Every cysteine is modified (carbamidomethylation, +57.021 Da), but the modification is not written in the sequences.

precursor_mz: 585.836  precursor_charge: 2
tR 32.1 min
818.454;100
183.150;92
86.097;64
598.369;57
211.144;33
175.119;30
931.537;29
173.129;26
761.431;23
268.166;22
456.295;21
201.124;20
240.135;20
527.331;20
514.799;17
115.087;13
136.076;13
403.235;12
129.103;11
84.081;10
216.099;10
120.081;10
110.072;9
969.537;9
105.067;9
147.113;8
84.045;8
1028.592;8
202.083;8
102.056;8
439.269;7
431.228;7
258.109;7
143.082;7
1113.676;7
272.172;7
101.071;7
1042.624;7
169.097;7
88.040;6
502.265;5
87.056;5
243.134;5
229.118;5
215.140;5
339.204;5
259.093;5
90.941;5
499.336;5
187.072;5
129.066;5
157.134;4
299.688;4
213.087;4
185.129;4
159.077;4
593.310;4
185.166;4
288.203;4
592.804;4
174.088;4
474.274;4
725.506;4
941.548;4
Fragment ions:
m/z 175.12: y1 +R
m/z 288.20: y2 +L
m/z 456.30: y4 +PA
m/z 527.33: y5 +A
m/z 598.37: y6 +A
m/z 299.69: y6^2+
m/z 761.43: y7 +Y
m/z 931.54: y9 +VA
m/z 1028.59: y10 +P
m/z 514.80: y10^2+
m/z 143.08: b2 +AA
m/z 240.14: b3 +P
m/z 339.20: b4 +V
m/z 439.27: y4-NH3
m/z 115.09: a2
m/z 268.17: int. APV
m/z 431.23: int. PVAY
m/z 502.27: int. PVAYA
m/z 86.10: Imm-L/I
m/z 136.08: Imm-Y
Proposed peptide: AAPVAYAAPALR (99%)
Elemental formula: C54H87N15O14 | Share of listed intensity explained: 42% | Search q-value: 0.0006 | Protein: Cuticle protein 21 (ACP21, P81225) | Order taken from the database: P9-A10

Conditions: The sample: material: dried whole insect powder. Enzyme: trypsin. Tandem mass spectra were obtained on Q Exactive HF.